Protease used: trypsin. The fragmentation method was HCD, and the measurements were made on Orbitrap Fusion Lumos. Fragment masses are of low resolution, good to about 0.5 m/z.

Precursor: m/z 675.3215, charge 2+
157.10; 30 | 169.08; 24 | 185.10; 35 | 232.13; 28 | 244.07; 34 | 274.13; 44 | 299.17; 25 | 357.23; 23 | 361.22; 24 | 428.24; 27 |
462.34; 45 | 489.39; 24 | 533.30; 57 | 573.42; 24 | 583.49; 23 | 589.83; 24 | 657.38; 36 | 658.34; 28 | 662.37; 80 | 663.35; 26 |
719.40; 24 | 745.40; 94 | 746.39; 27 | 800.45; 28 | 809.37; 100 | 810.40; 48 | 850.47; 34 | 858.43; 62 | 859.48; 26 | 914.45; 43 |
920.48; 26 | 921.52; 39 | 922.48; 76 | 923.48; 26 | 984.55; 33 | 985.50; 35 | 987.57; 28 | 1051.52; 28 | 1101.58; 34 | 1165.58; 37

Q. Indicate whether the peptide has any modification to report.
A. Yes. Modification entry: oxidation on M6.

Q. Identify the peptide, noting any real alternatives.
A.
1. LANELM(+15.99)EATEGR [0.99]

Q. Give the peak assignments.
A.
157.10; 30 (a2 or y1-H2O) | 169.08; 24 (unassigned) | 185.10; 35 (b2) | 232.13; 28 (y2) | 244.07; 34 (unassigned) | 274.13; 44 (unassigned) | 299.17; 25 (b3) | 357.23; 23 (unassigned) | 361.22; 24 (y3) | 428.24; 27 (b4) |
462.34; 45 (y4) | 489.39; 24 (unassigned) | 533.30; 57 (y5) | 573.42; 24 (unassigned) | 583.49; 23 (y10^2) | 589.83; 24 (unassigned) | 657.38; 36 (unassigned) | 658.34; 28 (unassigned) | 662.37; 80 (y6) | 663.35; 26 (y6 iso1) |
719.40; 24 (unassigned) | 745.40; 94 (unassigned) | 746.39; 27 (unassigned) | 800.45; 28 (b7-NH3) | 809.37; 100 (y7) | 810.40; 48 (y7 iso1) | 850.47; 34 (unassigned) | 858.43; 62 (unassigned) | 859.48; 26 (unassigned) | 914.45; 43 (unassigned) |
920.48; 26 (unassigned) | 921.52; 39 (unassigned) | 922.48; 76 (y8) | 923.48; 26 (y8 iso1) | 984.55; 33 (unassigned) | 985.50; 35 (unassigned) | 987.57; 28 (unassigned) | 1051.52; 28 (y9) | 1101.58; 34 (unassigned) | 1165.58; 37 (y10)

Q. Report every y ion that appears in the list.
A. y2, y3, y4, y5, y6, y7, y8, y9 and y10.

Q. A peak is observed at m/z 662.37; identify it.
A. The peak at m/z 662.37 is y6: the last 6 residues (EATEGR), charge 1+.